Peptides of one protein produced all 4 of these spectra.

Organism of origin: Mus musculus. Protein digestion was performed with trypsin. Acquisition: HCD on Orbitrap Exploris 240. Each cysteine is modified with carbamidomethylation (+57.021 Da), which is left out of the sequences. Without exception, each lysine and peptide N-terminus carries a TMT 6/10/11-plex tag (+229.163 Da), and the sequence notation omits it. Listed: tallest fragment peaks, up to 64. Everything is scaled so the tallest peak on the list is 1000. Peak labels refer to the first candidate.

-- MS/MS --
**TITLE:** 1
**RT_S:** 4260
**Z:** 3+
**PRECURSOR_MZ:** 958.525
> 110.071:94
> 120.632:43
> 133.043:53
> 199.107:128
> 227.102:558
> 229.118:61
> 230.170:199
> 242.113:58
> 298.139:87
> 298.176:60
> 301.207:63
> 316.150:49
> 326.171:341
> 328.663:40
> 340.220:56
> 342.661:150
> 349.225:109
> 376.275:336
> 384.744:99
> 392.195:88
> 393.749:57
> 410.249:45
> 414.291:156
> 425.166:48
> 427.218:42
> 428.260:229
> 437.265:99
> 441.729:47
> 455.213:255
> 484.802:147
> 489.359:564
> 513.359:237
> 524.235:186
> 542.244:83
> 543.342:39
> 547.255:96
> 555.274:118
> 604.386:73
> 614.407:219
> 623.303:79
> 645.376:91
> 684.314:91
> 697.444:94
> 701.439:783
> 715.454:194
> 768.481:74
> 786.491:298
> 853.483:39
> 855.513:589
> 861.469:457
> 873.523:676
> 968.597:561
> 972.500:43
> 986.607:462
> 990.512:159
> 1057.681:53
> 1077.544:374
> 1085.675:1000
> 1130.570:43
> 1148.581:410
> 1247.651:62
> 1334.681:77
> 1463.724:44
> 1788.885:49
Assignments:
376.275 → y1 +K
489.359 → y2 +L
604.386 → y3 +D
701.439 → y4 +P
861.469 → y5 +C
990.512 → y6 +E
1077.544 → y7 +S
1148.581 → y8 +A
1247.651 → y9 +V
1334.681 → y10 +S
1463.724 → y11 +E
1788.885 → y14 +PEV
301.207 → b1 +A
414.291 → b2 +I
513.359 → b3 +V
614.407 → b4 +T
715.454 → b5 +T
786.491 → b6 +A
873.523 → b7 +S
986.607 → b8 +L
1085.675 → b9 +V
972.500 → y6-H2O
697.444 → b5-H2O
768.481 → b6-H2O
855.513 → b7-H2O
968.597 → b8-H2O
1057.681 → a9
199.107 → int(PE-CO)
227.102 → int(PE)
229.118 → int(EV)
298.139 → int(VES-H2O)
316.150 → int(VES)
326.171 → int(VPE)
455.213 → int(PEVE)
542.244 → int(PEVES)
133.043 → imm(C(cam))
230.170 → whole tag
Candidates:
1. AIVTTASLVPEVESVASECPDLK	0.99

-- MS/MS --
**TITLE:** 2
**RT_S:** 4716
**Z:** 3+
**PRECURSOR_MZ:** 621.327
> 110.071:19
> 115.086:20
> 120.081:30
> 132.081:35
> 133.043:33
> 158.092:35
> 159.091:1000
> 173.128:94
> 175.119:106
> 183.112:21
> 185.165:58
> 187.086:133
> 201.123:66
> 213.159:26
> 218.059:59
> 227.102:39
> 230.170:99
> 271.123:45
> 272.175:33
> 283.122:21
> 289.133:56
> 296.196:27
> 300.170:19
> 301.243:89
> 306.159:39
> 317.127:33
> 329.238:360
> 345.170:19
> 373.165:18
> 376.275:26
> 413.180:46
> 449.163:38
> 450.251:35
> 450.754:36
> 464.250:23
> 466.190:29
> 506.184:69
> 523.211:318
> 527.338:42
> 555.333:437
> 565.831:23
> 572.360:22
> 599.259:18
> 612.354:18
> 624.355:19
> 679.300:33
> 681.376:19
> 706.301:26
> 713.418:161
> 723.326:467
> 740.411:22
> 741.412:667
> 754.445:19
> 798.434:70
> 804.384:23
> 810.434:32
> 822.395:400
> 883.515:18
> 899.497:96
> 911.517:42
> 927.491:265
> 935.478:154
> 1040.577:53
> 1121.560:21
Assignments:
175.119 → y1 +R
306.159 → y2 +M
466.190 → y3 +C
523.211 → y4 +G
723.326 → y6 +TV
822.395 → y7 +V
935.478 → y8 +L
1121.560 → y9 +W
329.238 → b1 +V
555.333 → b3 +PE
741.412 → b4 +W
927.491 → b5 +W
1040.577 → b6 +L
158.092 → y1-NH3
289.133 → y2-NH3
449.163 → y3-NH3
506.184 → y4-NH3
706.301 → y6-NH3
804.384 → y7-H2O
301.243 → a1
527.338 → a3
713.418 → a4
899.497 → a5
173.128 → int(VT-CO)
183.112 → int(VT-H2O)
185.165 → int(LV-CO)
201.123 → int(VT)
213.159 → int(LV)
218.059 → int(GC)
227.102 → int(PE)
272.175 → int(WL-CO)
300.170 → int(WL)
317.127 → int(VGC)
345.170 → int(WW-CO)
373.165 → int(WW)
413.180 → int(PEW)
599.259 → int(PEWW)
133.043 → imm(C(cam))
159.091 → imm(W)
230.170 → whole tag
Candidates:
1. VPEWWLVTVGCMR	0.99

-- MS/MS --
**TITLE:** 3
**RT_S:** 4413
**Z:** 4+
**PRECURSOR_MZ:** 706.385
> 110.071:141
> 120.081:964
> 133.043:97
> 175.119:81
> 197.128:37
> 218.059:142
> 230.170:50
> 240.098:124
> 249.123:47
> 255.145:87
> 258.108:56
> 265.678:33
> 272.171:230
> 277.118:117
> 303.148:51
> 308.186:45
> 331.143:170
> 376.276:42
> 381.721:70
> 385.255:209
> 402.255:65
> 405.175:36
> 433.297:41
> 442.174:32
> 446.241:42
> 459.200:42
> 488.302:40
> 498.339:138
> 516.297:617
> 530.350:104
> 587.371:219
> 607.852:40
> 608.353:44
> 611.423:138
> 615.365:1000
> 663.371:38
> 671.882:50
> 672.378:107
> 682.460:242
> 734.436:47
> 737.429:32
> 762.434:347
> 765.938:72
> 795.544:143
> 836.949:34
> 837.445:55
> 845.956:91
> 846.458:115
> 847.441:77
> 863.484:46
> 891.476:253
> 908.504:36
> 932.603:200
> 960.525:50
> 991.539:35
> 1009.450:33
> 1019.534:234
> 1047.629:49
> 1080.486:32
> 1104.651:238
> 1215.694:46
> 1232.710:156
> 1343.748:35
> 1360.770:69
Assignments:
175.119 → y1 +R
272.171 → y2 +P
385.255 → y3 +L
498.339 → y4 +I
611.423 → y5 +L
682.460 → y6 +A
795.544 → y7 +L
932.603 → y8 +H
1047.629 → y9 +D
1104.651 → y10 +G
1232.710 → y11 +Q
1360.770 → y12 +Q
737.429 → y13++ +L
765.938 → y14++ +G
845.956 → y15++ +C
402.255 → b2 +TA
516.297 → b3 +N
615.365 → b4 +V
762.434 → b5 +F
891.476 → b6 +E
1019.534 → b7 +Q
255.145 → y2-NH3
607.852 → y11-H2O++
1343.748 → y12-NH3
671.882 → y12-H2O++
672.378 → y12-NH3++
836.949 → y15-H2O++
837.445 → y15-NH3++
488.302 → a3
587.371 → a4
734.436 → a5
863.484 → a6
991.539 → a7
218.059 → int(CG)
240.098 → int(EQ-H2O)
249.123 → int(FE-CO)
258.108 → int(EQ)
277.118 → int(FE)
331.143 → int(ICG)
405.175 → int(FEQ)
459.200 → int(QICG)
110.071 → imm(H)
120.081 → imm(F)
133.043 → imm(C(cam))
230.170 → whole tag
608.353 → y11-H2O++ 13C
846.458 → y15++ 13C
Candidates:
1. TANVFEQICGLQQGDHLALILPR	0.99

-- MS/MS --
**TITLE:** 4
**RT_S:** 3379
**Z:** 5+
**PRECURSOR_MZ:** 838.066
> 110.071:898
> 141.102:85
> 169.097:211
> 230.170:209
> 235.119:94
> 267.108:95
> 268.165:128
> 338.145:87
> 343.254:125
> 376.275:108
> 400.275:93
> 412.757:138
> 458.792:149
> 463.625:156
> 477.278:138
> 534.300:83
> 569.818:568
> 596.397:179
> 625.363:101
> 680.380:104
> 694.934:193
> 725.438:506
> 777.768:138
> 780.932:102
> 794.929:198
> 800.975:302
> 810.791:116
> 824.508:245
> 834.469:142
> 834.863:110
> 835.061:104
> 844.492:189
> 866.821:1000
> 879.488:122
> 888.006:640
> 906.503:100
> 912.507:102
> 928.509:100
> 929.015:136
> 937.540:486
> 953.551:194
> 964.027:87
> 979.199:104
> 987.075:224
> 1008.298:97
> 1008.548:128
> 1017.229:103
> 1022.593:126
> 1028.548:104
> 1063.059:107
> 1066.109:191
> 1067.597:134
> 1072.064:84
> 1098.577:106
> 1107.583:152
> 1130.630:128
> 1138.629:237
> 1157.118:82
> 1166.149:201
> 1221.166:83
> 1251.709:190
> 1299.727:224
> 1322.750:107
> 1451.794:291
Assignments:
376.275 → y1 +K
458.792 → y6++
694.934 → y8++ +KD
463.625 → y8+++
800.975 → y10++ +PD
844.492 → y11++ +S
888.006 → y12++ +S
937.540 → y13++ +V
625.363 → y13+++
987.075 → y14++ +V
1022.593 → y15++ +A
1066.109 → y16++ +S
1130.630 → y17++ +E
1166.149 → y18++ +A
777.768 → y18+++
810.791 → y19+++ +V
834.469 → y20+++ +A
1299.727 → y21++ +P
866.821 → y21+++
912.507 → y22+++ +H
979.199 → y24+++ +AE
343.254 → b1 +I
400.275 → b2 +G
596.397 → b4 +PV
725.438 → b5 +E
824.508 → b6 +V
953.551 → b7 +E
1067.597 → b8 +N
1138.629 → b9 +A
1251.709 → b10 +L
1322.750 → b11 +A
1451.794 → b12 +E
794.929 → b13++ +H
928.509 → b16++ +PAV
964.027 → b17++ +A
1028.548 → b18++ +E
1072.064 → b19++ +S
1107.583 → b20++ +A
1157.118 → b21++ +V
879.488 → y12-NH3++
1063.059 → b19-H2O++
1098.577 → b20-H2O++
141.102 → int(PA-CO)
169.097 → int(PA)
235.119 → int(HP)
267.108 → int(EH)
268.165 → int(PAV)
338.145 → int(AEH)
110.071 → imm(H)
230.170 → whole tag
929.015 → b16++ 13C
Candidates:
1. IGPVEVENALAEHPAVAESAVVSSPDKDRGEVVK	0.99

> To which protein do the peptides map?
Acyl-coenzyme A synthetase ACSM1, mitochondrial (Acsm1, Q91VA0).

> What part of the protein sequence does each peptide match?
TANVFEQICGLQQGDHLALILPR (94-116), VPEWWLVTVGCMR (117-129), AIVTTASLVPEVESVASECPDLK (157-179), IGPVEVENALAEHPAVAESAVVSSPDKDRGEVVK (475-508).

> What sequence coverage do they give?
93 of 573 residues, which is 16%.